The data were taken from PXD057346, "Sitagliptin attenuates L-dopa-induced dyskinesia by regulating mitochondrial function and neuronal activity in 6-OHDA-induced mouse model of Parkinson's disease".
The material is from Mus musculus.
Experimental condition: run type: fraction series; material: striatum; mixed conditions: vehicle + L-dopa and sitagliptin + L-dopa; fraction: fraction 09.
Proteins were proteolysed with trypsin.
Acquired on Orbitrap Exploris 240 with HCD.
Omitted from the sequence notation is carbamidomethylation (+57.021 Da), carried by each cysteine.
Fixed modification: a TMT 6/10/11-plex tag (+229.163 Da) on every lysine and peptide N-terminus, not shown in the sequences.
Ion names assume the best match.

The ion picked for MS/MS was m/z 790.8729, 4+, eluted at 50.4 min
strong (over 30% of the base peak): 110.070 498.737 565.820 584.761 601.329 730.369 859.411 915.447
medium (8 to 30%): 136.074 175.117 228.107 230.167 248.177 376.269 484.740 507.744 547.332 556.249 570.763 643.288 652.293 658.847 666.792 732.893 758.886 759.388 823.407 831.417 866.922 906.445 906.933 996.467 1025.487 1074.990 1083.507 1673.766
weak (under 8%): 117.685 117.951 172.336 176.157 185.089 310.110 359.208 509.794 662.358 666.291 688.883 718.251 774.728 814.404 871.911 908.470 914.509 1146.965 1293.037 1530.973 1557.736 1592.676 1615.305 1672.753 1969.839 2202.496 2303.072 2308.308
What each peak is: y1 +K at 376.269; y3 +GN at 547.332; y4 +D at 662.358; y8^2+ at 565.820; y10^2+ +AD at 658.847; y12^2+ +AE at 758.886; y13^2+ +E at 823.407; y14^2+ +S at 866.922; y15^2+ +P at 915.447; y17^2+ +GY at 1025.487; b1 +E at 359.208; b3 +LE at 601.329; b4 +E at 730.369; b5 +E at 859.411; b6 +H at 996.467; b6^2+ at 498.737; b7^2+ +N(+0.98) at 556.249; b8^2+ +G at 584.761; b9^2+ +Y at 666.291; y6-17 at 914.509; y13-18^2+ at 814.404; y15-18^2+ at 906.445; y15-17^2+ at 906.933; a5 at 831.417; internal PS at 185.089; internal HN(+0.98)G at 310.110; imm(H) at 110.070; imm(Y) at 136.074; whole tag at 230.167; b9^2+ isotope at 666.792; y12^2+ isotope at 759.388
Top hit: ELEEEHN(+0.98)GYPSEAEADQALRDGNK
Estimated confidence: secure, 99%
Also possible: -
Formula: C127[13C]8H208N34[15N]2O51 | Explained intensity: 71% | Observed mass: 3159.462 Da